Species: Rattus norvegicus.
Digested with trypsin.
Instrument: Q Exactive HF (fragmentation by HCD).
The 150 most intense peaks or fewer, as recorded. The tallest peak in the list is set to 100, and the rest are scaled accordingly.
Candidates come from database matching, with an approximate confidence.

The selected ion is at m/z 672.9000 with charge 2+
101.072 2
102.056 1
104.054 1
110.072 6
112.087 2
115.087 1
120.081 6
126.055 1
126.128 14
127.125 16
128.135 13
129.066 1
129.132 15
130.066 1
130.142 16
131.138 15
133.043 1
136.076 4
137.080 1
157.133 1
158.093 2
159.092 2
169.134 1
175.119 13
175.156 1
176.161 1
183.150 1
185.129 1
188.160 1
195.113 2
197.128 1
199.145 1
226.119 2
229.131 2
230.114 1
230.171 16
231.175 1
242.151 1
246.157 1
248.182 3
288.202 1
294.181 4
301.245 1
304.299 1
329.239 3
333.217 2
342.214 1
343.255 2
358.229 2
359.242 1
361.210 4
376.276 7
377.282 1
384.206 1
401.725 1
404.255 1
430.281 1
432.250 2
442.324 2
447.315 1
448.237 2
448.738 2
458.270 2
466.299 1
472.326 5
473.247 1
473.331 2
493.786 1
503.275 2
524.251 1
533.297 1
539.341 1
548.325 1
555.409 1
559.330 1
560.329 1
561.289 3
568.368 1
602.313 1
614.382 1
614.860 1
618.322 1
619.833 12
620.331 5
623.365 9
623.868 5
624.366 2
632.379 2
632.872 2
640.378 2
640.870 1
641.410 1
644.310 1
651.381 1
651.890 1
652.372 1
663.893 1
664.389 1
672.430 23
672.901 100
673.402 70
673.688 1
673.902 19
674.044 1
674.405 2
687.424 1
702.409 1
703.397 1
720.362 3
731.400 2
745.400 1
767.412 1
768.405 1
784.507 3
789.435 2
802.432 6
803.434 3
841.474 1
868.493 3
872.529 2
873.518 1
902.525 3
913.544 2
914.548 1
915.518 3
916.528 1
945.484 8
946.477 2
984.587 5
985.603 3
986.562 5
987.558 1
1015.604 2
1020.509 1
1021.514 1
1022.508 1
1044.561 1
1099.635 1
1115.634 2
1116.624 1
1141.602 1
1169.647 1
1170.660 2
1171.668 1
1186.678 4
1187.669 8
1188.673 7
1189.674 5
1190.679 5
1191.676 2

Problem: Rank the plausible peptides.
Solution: [TMT6plex]-MAEGLALALAR - near certain

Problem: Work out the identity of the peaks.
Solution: 102.056 imm(E) | 104.054 imm(M) | 112.087 imm(R-NH3) | 126.128 tag reporter | 127.125 tag reporter | 128.135 tag reporter | 129.132 tag reporter | 130.142 tag reporter | 131.138 tag reporter | 158.093 y1-NH3 | 175.119 y1 | 229.131 y2-NH3 | 230.171 cleaved tag | 231.175 cleaved tag 13C | 242.151 GLA internal | 246.157 y2 | 333.217 a1 | 342.214 y3-NH3 | 359.242 y3 | 361.210 b1 | 404.255 a2 | 430.281 y4 | 432.250 b2 | 533.297 a3 | 561.289 b3 | 618.322 b4 | 663.893 precursor-H2O^2+ | 664.389 precursor-NH3^2+ | 672.901 precursor^2+ | 673.402 precursor^2+ 13C | 673.902 precursor^2+ 13C2 | 674.405 precursor^2+ 13C3 | 731.400 b5 | 784.507 y8 | 802.432 b6 | 803.434 b6 13C | 913.544 y9 | 914.548 y9 13C | 915.518 b7 | 916.528 b7 13C | 984.587 y10 | 986.562 b8 | 987.558 b8 13C | 1099.635 b9 | 1170.660 b10 | 1171.668 b10 13C

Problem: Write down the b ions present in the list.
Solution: b1, b2, b3, b4, b5, b6, b7, b8, b9 and b10.

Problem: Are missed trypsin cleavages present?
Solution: The peptide contains none.